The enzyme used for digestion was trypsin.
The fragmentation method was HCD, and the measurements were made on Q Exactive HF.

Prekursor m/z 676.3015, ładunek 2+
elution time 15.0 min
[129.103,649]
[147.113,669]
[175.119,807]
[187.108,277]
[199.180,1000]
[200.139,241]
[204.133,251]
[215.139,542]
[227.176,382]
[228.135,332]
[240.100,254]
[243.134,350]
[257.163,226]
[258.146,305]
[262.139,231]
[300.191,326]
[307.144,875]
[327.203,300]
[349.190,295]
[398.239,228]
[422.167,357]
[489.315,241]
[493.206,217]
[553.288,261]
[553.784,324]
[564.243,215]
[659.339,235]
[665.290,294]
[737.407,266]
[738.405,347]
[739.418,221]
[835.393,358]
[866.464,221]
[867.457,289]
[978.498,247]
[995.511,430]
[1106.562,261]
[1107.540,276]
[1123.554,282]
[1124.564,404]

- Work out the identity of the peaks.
  147.11 y1
307.14 y2
422.17 y3
493.21 y4
564.24 y5
665.29 y6
835.39 y8
243.13 b2
129.10 y1-H2O
215.14 a2

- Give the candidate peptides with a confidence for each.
  LENC(+57.02)GLTAAN(+0.98)C(+57.02)K
Probability: 0.99

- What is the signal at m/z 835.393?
  The ion observed at m/z 835.393 is y8. It represents the last 8 residues (GLTAANCK), charge 1+.